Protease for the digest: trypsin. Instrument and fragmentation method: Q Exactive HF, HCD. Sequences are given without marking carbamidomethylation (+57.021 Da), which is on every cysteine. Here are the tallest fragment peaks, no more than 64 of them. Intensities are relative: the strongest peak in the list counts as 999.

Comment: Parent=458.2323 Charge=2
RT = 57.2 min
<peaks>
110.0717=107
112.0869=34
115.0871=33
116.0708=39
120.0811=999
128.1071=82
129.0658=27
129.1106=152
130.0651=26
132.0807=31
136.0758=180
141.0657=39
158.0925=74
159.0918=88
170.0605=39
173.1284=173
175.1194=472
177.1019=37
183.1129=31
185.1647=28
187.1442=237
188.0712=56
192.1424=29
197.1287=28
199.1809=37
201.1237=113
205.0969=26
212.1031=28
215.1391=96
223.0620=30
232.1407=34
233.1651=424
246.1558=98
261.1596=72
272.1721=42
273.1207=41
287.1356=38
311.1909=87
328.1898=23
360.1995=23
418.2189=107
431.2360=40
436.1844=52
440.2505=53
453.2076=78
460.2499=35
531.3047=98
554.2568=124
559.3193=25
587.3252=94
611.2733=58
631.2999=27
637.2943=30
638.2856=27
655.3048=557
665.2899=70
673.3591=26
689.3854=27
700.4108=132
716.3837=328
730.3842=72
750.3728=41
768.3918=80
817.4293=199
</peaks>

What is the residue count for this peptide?
The peptide has 7 residues.

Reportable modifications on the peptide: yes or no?
No, nothing to report.

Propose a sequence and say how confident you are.
FLTTYDR
Confidence in the match: secure

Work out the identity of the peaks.
112.0869 (imm R-NH3), 120.0811 (imm F), 136.0758 (imm Y), 158.0925 (y1-NH3), 175.1194 (y1), 187.1442 (internal-LT-CO), 197.1287 (internal-LT-H2O), 215.1391 (internal-LT), 233.1651 (a2), 261.1596 (b2), 273.1207 (y2-NH3), 436.1844 (y3-NH3), 453.2076 (y3), 554.2568 (y4), 637.2943 (y5-H2O), 655.3048 (y5), 750.3728 (y6-H2O), 768.3918 (y6)

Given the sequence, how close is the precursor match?
Computed m/z 458.2322, giving +0.3 ppm error.